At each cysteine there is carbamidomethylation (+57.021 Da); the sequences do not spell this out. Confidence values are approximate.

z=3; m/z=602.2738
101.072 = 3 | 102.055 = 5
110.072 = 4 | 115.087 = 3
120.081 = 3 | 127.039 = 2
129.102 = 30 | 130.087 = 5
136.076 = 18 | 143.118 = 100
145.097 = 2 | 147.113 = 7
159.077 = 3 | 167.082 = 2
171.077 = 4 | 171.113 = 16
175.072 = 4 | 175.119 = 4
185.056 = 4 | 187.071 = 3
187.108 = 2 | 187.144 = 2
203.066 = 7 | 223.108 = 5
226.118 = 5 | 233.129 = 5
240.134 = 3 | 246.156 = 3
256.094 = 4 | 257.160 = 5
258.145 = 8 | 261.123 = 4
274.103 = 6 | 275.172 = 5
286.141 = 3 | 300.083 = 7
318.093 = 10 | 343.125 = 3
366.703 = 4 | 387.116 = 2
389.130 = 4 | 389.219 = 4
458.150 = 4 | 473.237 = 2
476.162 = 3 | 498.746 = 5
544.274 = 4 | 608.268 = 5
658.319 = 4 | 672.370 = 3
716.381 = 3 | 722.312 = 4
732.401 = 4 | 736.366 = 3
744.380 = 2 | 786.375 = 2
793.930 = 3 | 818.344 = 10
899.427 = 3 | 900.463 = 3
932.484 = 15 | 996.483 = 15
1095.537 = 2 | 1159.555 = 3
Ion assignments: y1 +K = 147.113 | y2 +Q = 275.172 | y5 +AM(ox)D = 608.268 | y6 +K = 736.366 | y7 +Y = 899.427 | y8 +P = 996.483 | y8++ = 498.746 | y9 +Y = 1159.555 | b2 +GI = 171.113 | b3 +D = 286.141 | y1-H2O = 129.102 | y1-NH3 = 130.087 | y2-H2O = 257.160 | y4-CH4SO = 473.237 | y5-CH4SO = 544.274 | y6-CH4SO = 672.370 | y8-CH4SO = 932.484 | a2 = 143.118 | a3 = 258.145 | int. AS = 159.077 | int. DS-CO = 175.072 | int. DS-H2O = 185.056 | int. DA = 187.071 | int. DS = 203.066 | int. YP-CO = 233.129 | int. SDA-H2O = 256.094 | int. YP = 261.123 | int. SDA = 274.103 | int. DSD-H2O = 300.083 | int. DSD = 318.093 | int. DSDA = 389.130 | int. PYK = 389.219 | immonium Q = 101.072 | immonium Y = 136.076
Best candidate: GIDSDASYPYKAM(ox)DQK
Estimated probability: 99%
Modified residues: oxidation on M13 | Monoisotopic mass: 1803.7985 Da | Mass error: +0.6 ppm | Backbone bonds with an ion: 9 of 15 | From protein: Cathepsin S (CTSS, P25774) | Location: 197-212 | Organism: Homo sapiens

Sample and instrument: The material is from Homo sapiens. The sample: material: peripheral blood mononuclear cell culture supernatant; treatment: untreated control; extract: secreted proteins; method: Q Exactive shotgun proteomics. Digestion was done with trypsin. Note that fragmentation was by HCD.